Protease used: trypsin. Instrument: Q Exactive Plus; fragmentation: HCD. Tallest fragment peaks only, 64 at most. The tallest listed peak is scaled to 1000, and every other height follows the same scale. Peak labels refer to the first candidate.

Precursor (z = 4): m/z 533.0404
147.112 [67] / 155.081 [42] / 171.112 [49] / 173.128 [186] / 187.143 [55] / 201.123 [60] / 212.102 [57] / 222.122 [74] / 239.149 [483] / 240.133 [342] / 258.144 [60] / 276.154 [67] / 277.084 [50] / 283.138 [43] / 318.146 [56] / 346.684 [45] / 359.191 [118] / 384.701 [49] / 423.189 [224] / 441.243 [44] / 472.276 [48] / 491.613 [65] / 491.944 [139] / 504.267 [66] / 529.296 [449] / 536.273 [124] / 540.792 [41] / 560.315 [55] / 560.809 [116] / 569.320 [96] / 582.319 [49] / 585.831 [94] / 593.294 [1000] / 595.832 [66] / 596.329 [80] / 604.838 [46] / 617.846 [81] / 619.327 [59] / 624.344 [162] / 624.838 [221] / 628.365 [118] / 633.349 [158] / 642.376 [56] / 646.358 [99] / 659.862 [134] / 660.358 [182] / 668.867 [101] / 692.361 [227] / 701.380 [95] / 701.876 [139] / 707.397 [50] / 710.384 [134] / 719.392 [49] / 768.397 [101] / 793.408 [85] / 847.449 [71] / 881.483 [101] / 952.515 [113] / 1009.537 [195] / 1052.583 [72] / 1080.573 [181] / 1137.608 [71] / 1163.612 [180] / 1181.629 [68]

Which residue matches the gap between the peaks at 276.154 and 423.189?
It works out to 147.035, which fits methionine (M) with oxidation (residue mass 147.035).

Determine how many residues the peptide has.
The peptide is 20 residues long.

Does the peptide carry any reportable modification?
Yes, it is modified: oxidation on M18.

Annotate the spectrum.
y1 +K 147.112 | y2 +E 276.154 | y3 +M[Oxidation] 423.189 | y4 +I 536.273 | y5 +G 593.294 | y6 +V 692.361 | y6++ 346.684 | y7 +T 793.408 | b10++ 569.320 | b11++ +A 604.838 | b12++ +G 633.349 | b13++ +A 668.867 | b14++ +T 719.392 | y2-H2O 258.144 | y3-CH4SO 359.191 | y4-CH4SO 472.276 | y5-CH4SO 529.296 | y6-CH4SO 628.365 | b2-H2O 239.149 | b2-NH3 240.133 | b9-NH3++ 504.267 | b10-H2O++ 560.315 | b10-NH3++ 560.809 | b11-H2O++ 595.832 | b11-NH3++ 596.329 | b12-H2O++ 624.344 | b12-NH3++ 624.838 | b13-H2O++ 659.862 | b13-NH3++ 660.358 | b14-H2O++ 710.384 | internal PG 155.081 | internal GI 171.112 | internal TV-CO 173.128 | internal TV 201.123 | internal M[Oxidation]E 277.084 | internal PGQ 283.138 | internal GIM[Oxidation] 318.146

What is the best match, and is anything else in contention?
- QKPGQSRLELAGATVGIM[Oxidation]EK (99%)

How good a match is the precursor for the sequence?
Calculated m/z 533.0400 implies an error of +0.7 ppm.

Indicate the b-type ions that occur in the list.
b10, b11, b12, b13 and b14.

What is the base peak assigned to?
The ion y5 gives the peak at m/z 593.294; it corresponds to the last 5 residues (GIMEK), charge 1+.

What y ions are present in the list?
y1, y2, y3, y4, y5, y6 and y7.